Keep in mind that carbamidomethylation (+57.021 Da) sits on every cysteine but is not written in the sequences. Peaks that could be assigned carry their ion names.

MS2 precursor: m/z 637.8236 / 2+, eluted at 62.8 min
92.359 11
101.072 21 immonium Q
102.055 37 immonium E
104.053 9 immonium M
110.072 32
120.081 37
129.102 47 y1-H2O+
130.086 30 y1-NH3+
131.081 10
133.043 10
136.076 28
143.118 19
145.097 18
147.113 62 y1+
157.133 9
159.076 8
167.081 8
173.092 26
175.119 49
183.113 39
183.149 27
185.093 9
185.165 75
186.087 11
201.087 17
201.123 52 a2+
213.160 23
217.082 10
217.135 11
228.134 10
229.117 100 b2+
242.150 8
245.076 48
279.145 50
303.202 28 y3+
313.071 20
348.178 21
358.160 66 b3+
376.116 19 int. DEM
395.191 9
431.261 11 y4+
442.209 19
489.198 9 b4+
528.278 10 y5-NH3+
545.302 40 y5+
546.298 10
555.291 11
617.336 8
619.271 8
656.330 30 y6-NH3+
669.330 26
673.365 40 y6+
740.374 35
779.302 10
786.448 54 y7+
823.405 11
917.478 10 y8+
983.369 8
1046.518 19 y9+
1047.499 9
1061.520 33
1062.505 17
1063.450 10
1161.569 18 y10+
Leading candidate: LDEMLQNQGVK, probability 99%
Modified residues: none
Formula: C53H91N15O19S
Intensity explained: 45%
Backbone bonds with an ion: 9 of 10
Observed mass: 1273.633 Da
Order taken from the database: G9-V10

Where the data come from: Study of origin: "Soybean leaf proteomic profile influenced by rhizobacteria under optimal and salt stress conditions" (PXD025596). The sample was obtained from Glycine max. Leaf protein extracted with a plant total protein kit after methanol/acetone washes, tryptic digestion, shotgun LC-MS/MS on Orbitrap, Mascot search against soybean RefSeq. Sample details: material: leaf; setting: growth chamber, vermiculite; time: 28 days after planting. Proteolysis: trypsin. MS used: Q Exactive HF.